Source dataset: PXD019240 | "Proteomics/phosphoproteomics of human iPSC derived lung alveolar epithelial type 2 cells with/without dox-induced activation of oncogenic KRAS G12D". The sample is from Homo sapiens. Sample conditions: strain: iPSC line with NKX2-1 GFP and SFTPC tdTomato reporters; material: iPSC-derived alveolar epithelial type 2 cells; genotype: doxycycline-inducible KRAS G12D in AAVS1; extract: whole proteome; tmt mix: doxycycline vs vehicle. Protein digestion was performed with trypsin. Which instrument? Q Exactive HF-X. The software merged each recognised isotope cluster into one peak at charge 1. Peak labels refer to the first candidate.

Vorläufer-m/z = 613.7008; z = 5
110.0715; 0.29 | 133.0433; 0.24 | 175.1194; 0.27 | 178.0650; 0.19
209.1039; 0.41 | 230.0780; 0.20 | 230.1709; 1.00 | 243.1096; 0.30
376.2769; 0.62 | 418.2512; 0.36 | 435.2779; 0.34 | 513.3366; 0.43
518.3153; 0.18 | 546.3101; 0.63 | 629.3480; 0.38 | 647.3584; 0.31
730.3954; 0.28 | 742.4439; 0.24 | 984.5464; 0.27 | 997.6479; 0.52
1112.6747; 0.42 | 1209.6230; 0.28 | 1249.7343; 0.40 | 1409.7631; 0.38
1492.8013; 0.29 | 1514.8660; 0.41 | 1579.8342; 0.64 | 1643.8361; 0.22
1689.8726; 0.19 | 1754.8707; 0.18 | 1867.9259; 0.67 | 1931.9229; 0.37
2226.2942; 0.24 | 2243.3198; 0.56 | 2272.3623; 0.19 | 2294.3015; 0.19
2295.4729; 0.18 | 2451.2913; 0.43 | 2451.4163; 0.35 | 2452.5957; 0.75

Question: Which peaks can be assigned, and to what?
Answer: 230.1709 (intact tag); 1867.9259 (y11-CH4SO); 1579.8342 (y9-CH4SO); 546.3101 (b3); 376.2769 (y1); 997.6479 (y4); 1112.6747 (y5); 1249.7343 (y6); 629.3480 (b4-H2O); 1409.7631 (y7); 1931.9229 (y11); 418.2512 (b2); 647.3584 (b4); 1492.8013 (y8-CH4SO); 110.0715 (imm H); 730.3954 (b5-H2O); 133.0433 (imm C(cam)); 1643.8361 (y9); 1754.8707 (y10-NH3); 518.3153 (a3)

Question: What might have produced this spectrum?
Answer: (tmt)-STQTTNDGVC(cam)QSM(ox)C(cam)HDK(tmt)YTK(tmt) [99%]

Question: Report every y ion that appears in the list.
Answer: y1, y4, y5, y6, y7, y9 and y11.

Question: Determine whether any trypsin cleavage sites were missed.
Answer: Number missed: 1, directly after K17.

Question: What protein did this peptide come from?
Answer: Zinc finger MYND domain-containing protein 11 (ZMYND11, Q15326), residues 454 to 473.